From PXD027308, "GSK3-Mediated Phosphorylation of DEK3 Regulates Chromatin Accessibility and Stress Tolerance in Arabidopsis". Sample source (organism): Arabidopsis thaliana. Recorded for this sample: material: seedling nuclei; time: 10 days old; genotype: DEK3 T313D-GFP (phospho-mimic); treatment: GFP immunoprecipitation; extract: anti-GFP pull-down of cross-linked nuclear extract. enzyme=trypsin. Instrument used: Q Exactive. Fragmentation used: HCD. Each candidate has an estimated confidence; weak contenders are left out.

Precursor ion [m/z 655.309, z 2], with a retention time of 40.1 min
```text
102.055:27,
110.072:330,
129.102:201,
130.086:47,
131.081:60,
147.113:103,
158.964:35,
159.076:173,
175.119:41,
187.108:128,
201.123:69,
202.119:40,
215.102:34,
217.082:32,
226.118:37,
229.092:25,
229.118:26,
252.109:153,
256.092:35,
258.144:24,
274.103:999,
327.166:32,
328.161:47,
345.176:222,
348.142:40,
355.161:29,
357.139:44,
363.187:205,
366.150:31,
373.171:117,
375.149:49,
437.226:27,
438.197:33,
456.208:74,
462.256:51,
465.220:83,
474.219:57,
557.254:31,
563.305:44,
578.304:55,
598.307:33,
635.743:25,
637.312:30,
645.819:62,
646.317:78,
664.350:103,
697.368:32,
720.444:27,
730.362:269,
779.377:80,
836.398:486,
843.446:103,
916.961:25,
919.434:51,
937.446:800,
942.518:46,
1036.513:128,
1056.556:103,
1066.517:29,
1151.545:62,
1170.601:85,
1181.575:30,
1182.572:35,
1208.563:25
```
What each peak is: Imm-E 102.055, y1-H2O 129.102, y1-NH3 130.086, a2 131.081, y1 147.113, b2 159.076, internal VS 187.108, internal VT 201.123, internal DV 215.102, internal DT 217.082, b3-H2O 256.092, y2-H2O 258.144, b3 274.103, y3-H2O 345.176, b4-H2O 355.161, y3 363.187, b4 373.171, internal TGDT 375.149, b5-H2O 456.208, y4 462.256, b5 474.219, y5 563.305, y6 664.350, y7 779.377, y8 836.398, y9-H2O 919.434, y9 937.446, y10 1036.513, y11 1151.545, y12 1208.563
Assignment: TGDVTGDTTVSEK, 0.99
PTMs: none
Calculated monoisotopic mass: 1308.6045 Da
Intensity explained: 68%
Peptide ends: one end was not made by the enzyme